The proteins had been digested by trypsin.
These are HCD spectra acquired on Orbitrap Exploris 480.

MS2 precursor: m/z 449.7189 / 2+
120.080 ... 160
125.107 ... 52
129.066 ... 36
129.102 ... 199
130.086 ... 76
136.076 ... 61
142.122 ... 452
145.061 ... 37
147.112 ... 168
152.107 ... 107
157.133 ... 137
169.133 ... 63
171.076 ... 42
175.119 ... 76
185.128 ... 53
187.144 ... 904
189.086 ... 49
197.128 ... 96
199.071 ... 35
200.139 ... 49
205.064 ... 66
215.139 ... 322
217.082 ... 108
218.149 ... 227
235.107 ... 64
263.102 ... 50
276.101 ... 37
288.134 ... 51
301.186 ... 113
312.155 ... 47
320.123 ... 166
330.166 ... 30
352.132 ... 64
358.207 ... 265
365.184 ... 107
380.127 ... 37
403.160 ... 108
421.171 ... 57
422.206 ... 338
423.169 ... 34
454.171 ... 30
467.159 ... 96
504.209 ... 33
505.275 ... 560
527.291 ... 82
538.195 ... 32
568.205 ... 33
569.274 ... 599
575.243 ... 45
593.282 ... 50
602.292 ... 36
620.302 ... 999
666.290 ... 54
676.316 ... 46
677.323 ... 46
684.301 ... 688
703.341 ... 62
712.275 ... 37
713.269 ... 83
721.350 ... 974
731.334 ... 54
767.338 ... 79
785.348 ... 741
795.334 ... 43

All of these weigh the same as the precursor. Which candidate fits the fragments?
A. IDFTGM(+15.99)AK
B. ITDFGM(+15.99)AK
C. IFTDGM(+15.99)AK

Answer: B, ITDFGM(+15.99)AK. Compare the matched b and y ions: 5 for A, 9 for B and 5 for C.

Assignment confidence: 99%
Fragment assignments:
y1 +K	147.112
y2 +A	218.149
y3 +M(+15.99)	365.184
y4 +G	422.206
y5 +F	569.274
y6 +D	684.301
y7 +T	785.348
b2 +IT	215.139
b3 +D	330.166
y1-H2O	129.102
y1-NH3	130.086
y2-H2O	200.139
y3-CH4SO	301.186
y4-CH4SO	358.207
y5-CH4SO	505.275
y6-CH4SO	620.302
y6-H2O	666.290
y7-CH4SO	721.350
y7-H2O	767.338
b2-H2O	197.128
b3-H2O	312.155
a2	187.144
TD-CO internal	189.086
TD-H2O internal	199.071
GM(+15.99) internal	205.064
TD internal	217.082
DF-CO internal	235.107
DF internal	263.102
GM(+15.99)A internal	276.101
DFG internal	320.123
FGM(+15.99) internal	352.132
TDFG internal	421.171
FGM(+15.99)A internal	423.169
DFGM(+15.99) internal	467.159
imm(F)	120.080